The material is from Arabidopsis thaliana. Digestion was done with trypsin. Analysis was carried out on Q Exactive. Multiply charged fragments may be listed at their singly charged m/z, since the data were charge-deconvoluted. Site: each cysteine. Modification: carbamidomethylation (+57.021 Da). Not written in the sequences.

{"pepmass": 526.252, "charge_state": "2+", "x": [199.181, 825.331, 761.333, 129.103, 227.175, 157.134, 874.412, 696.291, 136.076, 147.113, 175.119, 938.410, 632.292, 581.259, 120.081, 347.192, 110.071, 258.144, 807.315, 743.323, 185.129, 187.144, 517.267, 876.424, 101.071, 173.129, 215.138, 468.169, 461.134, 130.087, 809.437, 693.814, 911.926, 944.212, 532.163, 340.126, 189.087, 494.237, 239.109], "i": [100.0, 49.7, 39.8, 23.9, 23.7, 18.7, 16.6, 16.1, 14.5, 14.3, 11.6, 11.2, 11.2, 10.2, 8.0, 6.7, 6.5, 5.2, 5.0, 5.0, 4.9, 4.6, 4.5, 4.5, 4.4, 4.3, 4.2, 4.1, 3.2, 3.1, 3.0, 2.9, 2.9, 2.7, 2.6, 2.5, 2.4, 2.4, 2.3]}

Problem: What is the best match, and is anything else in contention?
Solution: {"LLEDSM[Oxidation]AEK": 0.99}

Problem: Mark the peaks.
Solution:
147.113  y1+
347.192  y3+
581.259  y5+
696.291  y6+
825.331  y7+
938.410  y8+
227.175  b2+
129.103  y1-H2O+
130.087  y1-NH3+
258.144  y2-H2O+
239.109  y4-NH3++
632.292  y6-CH4SO+
761.333  y7-CH4SO+
807.315  y7-H2O+
874.412  y8-CH4SO+
199.181  a2+